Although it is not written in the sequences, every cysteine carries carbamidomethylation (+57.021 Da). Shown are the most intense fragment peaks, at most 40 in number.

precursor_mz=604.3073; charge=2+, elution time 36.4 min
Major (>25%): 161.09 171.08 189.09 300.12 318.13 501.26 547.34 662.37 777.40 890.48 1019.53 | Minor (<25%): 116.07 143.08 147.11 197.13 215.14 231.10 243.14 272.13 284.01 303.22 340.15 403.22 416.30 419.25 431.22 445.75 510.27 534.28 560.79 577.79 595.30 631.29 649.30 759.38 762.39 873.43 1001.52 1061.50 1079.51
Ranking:
1. STEIDDMLRK (99%)
Elemental formula: C49H86N14O19S; Calculated mass: 1206.5914 Da; Precursor error: +7.1 ppm; Measured neutral mass: 1206.600 Da
Ion assignments: y1 at 147.11 | a2 at 161.09 | b2-H2O at 171.08 | b2 at 189.09 | EI-CO internal at 215.14 | TE internal at 231.10 | EI internal at 243.14 | b3-H2O at 300.12 | y2 at 303.22 | b3 at 318.13 | a4 at 403.22 | y3 at 416.30 | b4 at 431.22 | y7(2+) at 445.75 | y8-H2O(2+) at 501.26 | y8(2+) at 510.27 | y4 at 547.34 | y9(2+) at 560.79 | p-H2O(2+) at 595.30 | y5 at 662.37 | y6-H2O at 759.38 | y6 at 777.40 | y7 at 890.48 | y8-H2O at 1001.52 | y8 at 1019.53 | b9 at 1061.50

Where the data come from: Sample origin: Homo sapiens. Fragmented using HCD.